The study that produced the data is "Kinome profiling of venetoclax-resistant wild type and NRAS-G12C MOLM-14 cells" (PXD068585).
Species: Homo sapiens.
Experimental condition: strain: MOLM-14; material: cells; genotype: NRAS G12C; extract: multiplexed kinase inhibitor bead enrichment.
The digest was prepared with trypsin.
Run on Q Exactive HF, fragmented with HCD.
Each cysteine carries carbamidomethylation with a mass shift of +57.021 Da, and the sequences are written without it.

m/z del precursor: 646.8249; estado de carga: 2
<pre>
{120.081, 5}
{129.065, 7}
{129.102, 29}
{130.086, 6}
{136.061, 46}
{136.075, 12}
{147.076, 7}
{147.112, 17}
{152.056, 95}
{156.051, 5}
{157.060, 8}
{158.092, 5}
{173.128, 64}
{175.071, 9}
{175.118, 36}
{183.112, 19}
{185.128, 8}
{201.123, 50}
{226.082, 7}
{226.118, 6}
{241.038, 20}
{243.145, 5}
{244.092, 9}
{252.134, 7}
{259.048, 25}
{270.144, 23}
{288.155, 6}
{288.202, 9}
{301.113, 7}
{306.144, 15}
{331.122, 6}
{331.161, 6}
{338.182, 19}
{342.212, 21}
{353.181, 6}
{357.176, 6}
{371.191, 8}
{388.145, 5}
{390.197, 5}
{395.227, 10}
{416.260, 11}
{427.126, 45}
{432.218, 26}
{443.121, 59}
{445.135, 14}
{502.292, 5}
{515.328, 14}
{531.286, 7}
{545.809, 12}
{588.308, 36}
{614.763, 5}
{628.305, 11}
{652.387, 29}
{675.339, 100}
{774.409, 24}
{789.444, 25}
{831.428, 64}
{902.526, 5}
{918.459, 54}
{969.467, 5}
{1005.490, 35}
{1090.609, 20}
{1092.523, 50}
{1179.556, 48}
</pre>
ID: ISSSSGVSGVGAER - near certain
Theoretical neutral mass: 1291.6368 Da; Precursor error: -1.2 ppm; Explained intensity: 47%; Cleavages seen: 10 of 13; Source protein: Calcium/calmodulin-dependent protein kinase type 1D (CAMK1D, Q8IU85); Taxon: Homo sapiens; Neutral mass: 1291.635 Da; Specificity: one end was not made by the enzyme
Matched peaks:
<pre>
{120.081, 5} ?
{129.065, 7} internal GA
{129.102, 29} ?
{130.086, 6} ?
{136.061, 46} ?
{136.075, 12} ?
{147.076, 7} internal SS-28
{147.112, 17} ?
{152.056, 95} ?
{156.051, 5} ?
{157.060, 8} internal SS-18
{158.092, 5} y1-17
{173.128, 64} a2
{175.071, 9} internal SS
{175.118, 36} y1
{183.112, 19} b2-18
{185.128, 8} ?
{201.123, 50} b2
{226.082, 7} ?
{226.118, 6} ?
{241.038, 20} ?
{243.145, 5} ?
{244.092, 9} ?
{252.134, 7} ?
{259.048, 25} ?
{270.144, 23} b3-18
{288.155, 6} b3
{288.202, 9} ?
{301.113, 7} ?
{306.144, 15} ?
{331.122, 6} ?
{331.161, 6} internal SSGV
{338.182, 19} ?
{342.212, 21} ?
{353.181, 6} ?
{357.176, 6} b4-18
{371.191, 8} ?
{388.145, 5} ?
{390.197, 5} ?
{395.227, 10} ?
{416.260, 11} ?
{427.126, 45} ?
{432.218, 26} y4
{443.121, 59} ?
{445.135, 14} ?
{502.292, 5} ?
{515.328, 14} ?
{531.286, 7} y5
{545.809, 12} ?
{588.308, 36} y6
{614.763, 5} ?
{628.305, 11} ?
{652.387, 29} ?
{675.339, 100} y7
{774.409, 24} y8
{789.444, 25} ?
{831.428, 64} y9
{902.526, 5} ?
{918.459, 54} ?
{969.467, 5} ?
{1005.490, 35} y11
{1090.609, 20} ?
{1092.523, 50} y12
{1179.556, 48} y13
</pre>